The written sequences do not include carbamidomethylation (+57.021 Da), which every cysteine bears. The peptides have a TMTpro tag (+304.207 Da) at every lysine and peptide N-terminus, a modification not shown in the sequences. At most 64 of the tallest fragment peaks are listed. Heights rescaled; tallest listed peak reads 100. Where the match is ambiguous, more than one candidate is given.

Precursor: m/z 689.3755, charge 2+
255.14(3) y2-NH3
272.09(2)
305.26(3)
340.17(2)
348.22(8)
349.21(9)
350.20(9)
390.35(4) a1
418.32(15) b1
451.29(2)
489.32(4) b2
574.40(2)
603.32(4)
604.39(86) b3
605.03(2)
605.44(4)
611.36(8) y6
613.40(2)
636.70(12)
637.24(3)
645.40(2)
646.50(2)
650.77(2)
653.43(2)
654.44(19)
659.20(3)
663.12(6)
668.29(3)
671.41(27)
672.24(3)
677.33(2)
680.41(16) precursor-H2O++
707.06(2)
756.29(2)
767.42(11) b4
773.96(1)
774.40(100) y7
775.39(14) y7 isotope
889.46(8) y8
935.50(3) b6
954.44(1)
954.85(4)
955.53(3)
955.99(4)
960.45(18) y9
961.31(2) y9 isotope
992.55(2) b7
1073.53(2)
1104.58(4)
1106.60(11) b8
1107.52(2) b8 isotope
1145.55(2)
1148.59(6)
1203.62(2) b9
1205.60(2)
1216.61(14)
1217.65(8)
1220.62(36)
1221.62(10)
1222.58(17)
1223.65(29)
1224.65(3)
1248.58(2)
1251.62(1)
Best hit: LADYPAGNPR (confidence 99%)
PTMs: only the fixed ones
Theoretical neutral mass: 1376.7373 Da
Precursor mass error: -0.6 ppm
Share of listed intensity explained: 52%
Bond coverage: 8 of 9
Protein: Uncharacterized protein (KY5_2577, A0A291Q7X2)
Residues: 14-23
Species: Streptomyces formicae
Order not shown by the fragments: P5-A6

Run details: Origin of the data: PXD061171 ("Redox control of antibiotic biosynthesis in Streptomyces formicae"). Species of origin: Streptomyces formicae. Sample conditions: material: whole-cell biomass; medium: SFM agar; time: 5 days growth. Digestion protease: trypsin. The instrument in this experiment was Orbitrap Eclipse; ions were fragmented by CID. Low-resolution MS/MS; allow 0.5 m/z on fragment masses.